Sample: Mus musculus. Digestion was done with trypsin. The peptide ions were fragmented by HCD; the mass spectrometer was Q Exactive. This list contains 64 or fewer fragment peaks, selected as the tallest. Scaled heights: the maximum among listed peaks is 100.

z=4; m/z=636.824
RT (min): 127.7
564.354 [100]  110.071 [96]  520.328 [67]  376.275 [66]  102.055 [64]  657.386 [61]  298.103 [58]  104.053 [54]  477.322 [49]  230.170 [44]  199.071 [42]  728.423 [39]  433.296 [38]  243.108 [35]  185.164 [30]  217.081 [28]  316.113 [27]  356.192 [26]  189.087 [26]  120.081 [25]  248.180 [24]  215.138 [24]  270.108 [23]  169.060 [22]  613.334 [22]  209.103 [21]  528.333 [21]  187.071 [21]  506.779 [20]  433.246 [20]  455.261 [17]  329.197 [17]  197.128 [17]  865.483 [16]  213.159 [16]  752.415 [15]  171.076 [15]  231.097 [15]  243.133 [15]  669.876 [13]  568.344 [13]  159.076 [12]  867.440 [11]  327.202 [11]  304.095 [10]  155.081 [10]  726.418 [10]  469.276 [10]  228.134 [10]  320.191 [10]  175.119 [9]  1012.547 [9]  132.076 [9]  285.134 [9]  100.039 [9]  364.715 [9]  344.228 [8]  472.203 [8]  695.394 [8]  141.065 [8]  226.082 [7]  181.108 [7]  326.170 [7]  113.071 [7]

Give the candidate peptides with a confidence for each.
[Acetyl]-GSELESAM[Oxidation]ETLINVFHAHSGK[TMT6plex] (90%)

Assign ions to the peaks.
110.071: immonium H
520.328: y3
376.275: y1
102.055: immonium E
657.386: y4
298.103: b3-H2O
104.053: immonium M
230.170: intact tag
199.071: int SE-H2O
728.423: y5
433.296: y2
217.081: int SE
316.113: b3
189.087: int SE-CO
120.081: immonium F
215.138: int TL
169.060: b2-H2O
613.334: y9++
209.103: int HA
187.071: b2
506.779: y7++
433.246: y6++
329.197: y4++
197.128: int TL-H2O
865.483: y6
231.097: int ET
243.133: int EL
669.876: y10++
159.076: a2
327.202: int INV
726.418: y11++
228.134: int IN
320.191: y4-H2O++
1012.547: y7
285.134: int FH
100.039: b1
364.715: y5++
181.108: int HA-CO

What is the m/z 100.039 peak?
m/z: 100.039 | Ion: b1 | Description: the first residue (G), charge 1+

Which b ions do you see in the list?
b1, b2 and b3.